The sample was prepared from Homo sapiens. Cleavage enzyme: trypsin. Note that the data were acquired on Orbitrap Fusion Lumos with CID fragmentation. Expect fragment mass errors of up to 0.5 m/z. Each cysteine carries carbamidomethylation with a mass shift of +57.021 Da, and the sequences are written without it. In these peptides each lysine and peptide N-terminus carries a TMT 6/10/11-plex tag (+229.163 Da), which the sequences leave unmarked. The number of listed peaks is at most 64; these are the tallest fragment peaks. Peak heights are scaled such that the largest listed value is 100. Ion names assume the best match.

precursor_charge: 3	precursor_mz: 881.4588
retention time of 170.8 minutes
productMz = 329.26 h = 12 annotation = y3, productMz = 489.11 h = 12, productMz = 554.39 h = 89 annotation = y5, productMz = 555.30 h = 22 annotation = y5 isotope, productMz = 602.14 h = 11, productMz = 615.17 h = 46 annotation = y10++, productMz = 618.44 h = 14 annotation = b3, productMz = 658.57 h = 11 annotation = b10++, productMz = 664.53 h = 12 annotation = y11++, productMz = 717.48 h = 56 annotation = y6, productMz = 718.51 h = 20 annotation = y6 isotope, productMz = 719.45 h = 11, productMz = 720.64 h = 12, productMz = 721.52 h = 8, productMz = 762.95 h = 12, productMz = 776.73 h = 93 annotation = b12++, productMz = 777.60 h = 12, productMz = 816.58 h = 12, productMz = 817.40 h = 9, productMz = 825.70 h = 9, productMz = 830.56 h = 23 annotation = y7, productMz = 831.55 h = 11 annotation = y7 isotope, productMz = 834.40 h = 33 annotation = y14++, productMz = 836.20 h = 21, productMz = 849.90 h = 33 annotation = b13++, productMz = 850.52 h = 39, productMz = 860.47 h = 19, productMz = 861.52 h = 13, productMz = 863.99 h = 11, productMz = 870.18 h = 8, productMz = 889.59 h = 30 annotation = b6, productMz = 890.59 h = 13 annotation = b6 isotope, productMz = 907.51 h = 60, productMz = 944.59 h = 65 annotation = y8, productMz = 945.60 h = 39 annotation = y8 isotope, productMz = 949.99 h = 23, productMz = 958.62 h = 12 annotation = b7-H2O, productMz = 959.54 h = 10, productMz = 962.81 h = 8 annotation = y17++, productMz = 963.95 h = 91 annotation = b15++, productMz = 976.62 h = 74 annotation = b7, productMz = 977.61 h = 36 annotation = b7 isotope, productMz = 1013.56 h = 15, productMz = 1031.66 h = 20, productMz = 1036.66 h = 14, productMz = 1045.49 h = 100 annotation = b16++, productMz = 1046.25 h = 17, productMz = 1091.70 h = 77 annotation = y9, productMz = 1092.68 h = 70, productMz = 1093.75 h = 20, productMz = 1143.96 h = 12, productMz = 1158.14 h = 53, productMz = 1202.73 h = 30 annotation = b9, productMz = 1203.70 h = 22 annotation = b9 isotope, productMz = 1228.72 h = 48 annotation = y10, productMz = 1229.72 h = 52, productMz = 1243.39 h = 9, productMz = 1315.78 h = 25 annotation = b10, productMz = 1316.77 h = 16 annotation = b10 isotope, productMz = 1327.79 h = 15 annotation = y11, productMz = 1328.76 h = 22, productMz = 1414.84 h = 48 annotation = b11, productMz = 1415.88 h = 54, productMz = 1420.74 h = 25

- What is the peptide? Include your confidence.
  - QMETGLSPEIVHFNLYPQPGR, 99%

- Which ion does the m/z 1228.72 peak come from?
  The identity of the m/z 1228.72 peak is y10: the last 10 residues (HFNLYPQPGR), charge 1+.